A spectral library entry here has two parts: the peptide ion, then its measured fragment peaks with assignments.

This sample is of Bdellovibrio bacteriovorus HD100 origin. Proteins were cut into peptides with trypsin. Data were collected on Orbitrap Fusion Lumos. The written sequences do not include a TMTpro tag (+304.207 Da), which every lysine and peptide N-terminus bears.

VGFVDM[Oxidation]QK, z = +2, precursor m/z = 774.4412
  226.817 | 15%
  226.833 | 3%
  230.170 | 9%
  233.180 | 4%
  276.216 | 2%
  288.119 | 3%
  305.214 | 11% (tag ion)
  323.225 | 2%
  376.287 | 12% (a1+)
  388.288 | 4%
  404.282 | 24% (b1+)
  404.315 | 1%
  414.714 | 2%
  451.319 | 13% (y1+)
  451.354 | 1%
  461.304 | 5% (b2+)
  544.324 | 1%
  562.354 | 2% (y2-NH3+)
  579.376 | 6% (y2+)
  580.376 | 10% (a3+)
  608.372 | 13% (b3+)
  622.701 | 2%
  623.039 | 2%
  623.375 | 2%
  662.415 | 17% (y3-CH4SO+)
  677.924 | 3%
  679.445 | 5% (a4+)
  688.400 | 4%
  699.914 | 9%
  707.440 | 11% (b4+)
  726.412 | 6% (y3+)
  742.441 | 100% (precursor-CH4SO++)
  765.436 | 3% (precursor-H2O++)
  766.931 | 3%
  777.441 | 12% (y4-CH4SO+)
  794.471 | 5% (a5+)
  822.466 | 21% (b5+)
  841.438 | 5% (y4+)
  876.509 | 5% (y5-CH4SO+)
  886.477 | 2%
  905.508 | 2% (b6-CH4SO+)
  934.052 | 1%
  940.514 | 2% (y5+)
  979.562 | 2%
  1001.596 | 1%
  1023.582 | 3% (y6-CH4SO+)
  1024.572 | 2%
  1033.565 | 4% (b7-CH4SO+)
  1049.535 | 5%
  1051.586 | 1%
  1080.600 | 15% (y7-CH4SO+)
  1082.540 | 2%
  1097.565 | 2% (b7+)
  1144.599 | 7% (y7+)
  1148.609 | 2%
  1179.669 | 4%
  1251.709 | 3%
  1254.723 | 3%
  1322.739 | 26%
  1326.748 | 19%
  1328.756 | 19%
  1386.742 | 9%
  1390.748 | 8%
  1392.748 | 6%
Probability correct: 0.99